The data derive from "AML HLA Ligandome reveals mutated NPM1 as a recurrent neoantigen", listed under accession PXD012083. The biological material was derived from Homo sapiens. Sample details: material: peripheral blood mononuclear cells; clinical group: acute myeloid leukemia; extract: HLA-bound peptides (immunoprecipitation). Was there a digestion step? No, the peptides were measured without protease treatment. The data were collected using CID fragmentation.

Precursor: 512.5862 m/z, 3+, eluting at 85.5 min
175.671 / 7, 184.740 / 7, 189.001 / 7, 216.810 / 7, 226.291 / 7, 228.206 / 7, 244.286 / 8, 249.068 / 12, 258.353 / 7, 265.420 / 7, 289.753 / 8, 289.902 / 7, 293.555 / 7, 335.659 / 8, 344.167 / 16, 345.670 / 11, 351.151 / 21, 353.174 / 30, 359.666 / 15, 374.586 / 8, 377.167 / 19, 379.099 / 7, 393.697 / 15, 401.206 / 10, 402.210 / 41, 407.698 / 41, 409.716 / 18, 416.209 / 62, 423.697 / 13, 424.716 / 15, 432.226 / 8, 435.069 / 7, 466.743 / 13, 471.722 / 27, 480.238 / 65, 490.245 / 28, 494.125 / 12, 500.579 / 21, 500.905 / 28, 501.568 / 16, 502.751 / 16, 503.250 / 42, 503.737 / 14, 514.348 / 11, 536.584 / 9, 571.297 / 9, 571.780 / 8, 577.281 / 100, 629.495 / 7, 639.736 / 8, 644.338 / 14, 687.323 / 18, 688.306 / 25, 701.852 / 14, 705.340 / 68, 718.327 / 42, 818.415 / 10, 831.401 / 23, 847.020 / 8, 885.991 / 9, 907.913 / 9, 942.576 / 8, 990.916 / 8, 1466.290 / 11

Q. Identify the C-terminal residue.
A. That is aspartate (D).

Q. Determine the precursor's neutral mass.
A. By the relation M = (m/z − 1.00728) × 3, M is 1534.737 Da.

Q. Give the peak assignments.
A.
249.068  y2 +DD
377.167  y3 +K
490.245  y4 +L
577.281  y5 +S
705.340  y6 +Q
353.174  y6^2+
818.415  y7 +I
409.716  y7^2+
718.327  b6
359.666  b6^2+
831.401  b7 +I
416.209  b7^2+
480.238  b8^2+ +Q
644.338  b11^2+ +SLK
701.852  b12^2+ +D
687.323  y6-H2O
688.306  y6-NH3
344.167  y6-H2O^2+
401.206  y7-NH3^2+
502.751  y9-H2O^2+
503.250  y9-NH3^2+
351.151  b6-NH3^2+
407.698  b7-NH3^2+
471.722  b8-NH3^2+
571.297  b10-H2O^2+
571.780  b10-NH3^2+
432.226  internal NGFI

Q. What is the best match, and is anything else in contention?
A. DQRNGFIQSLKDD (prob. 0.99)

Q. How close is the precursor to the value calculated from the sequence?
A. Calculated m/z 512.5865 implies an error of -0.5 ppm.

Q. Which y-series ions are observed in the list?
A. y2, y3, y4, y5, y6 and y7.

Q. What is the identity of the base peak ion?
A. m/z 577.281 is assigned as y5, that is, the last 5 residues (SLKDD), charge 1+.